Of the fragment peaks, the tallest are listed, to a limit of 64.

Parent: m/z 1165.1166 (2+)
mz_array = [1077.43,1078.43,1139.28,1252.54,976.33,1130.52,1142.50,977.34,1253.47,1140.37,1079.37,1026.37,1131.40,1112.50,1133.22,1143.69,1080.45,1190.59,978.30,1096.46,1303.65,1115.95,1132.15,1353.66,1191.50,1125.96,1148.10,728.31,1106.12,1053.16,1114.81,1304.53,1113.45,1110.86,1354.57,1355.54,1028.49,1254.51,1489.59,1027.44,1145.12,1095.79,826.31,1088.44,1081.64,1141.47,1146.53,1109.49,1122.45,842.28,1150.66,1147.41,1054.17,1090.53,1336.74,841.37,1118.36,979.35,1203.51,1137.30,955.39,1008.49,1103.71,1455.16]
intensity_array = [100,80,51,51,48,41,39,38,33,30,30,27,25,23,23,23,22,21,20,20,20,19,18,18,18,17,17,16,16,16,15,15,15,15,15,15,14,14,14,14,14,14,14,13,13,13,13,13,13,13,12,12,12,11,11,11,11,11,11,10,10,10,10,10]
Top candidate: [Carbamidomethyl]-VGC[Carbamidomethyl]LQLINALITPAEELDFR (prob. 40%); anything else (prob. 60%)
Fragment ions: 728.31: b6, 841.37: b7, 955.39: b8, 976.33: y8, 977.34: y8+i, 1008.49: b9-H2O, 1026.37: b9, 1027.44: b9+i, 1077.43: y9, 1078.43: y9+i, 1122.45: b10-NH3, 1139.28: b10, 1140.37: b10+i, 1190.59: y10, 1191.50: y10+i, 1252.54: b11, 1253.47: b11+i, 1303.65: y11, 1304.53: y11+i, 1353.66: b12, 1354.57: b12+i

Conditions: The peptides result from digestion with trypsin. Fragmentation mode: CID. The fragment scans are low resolution (about ±0.5 m/z).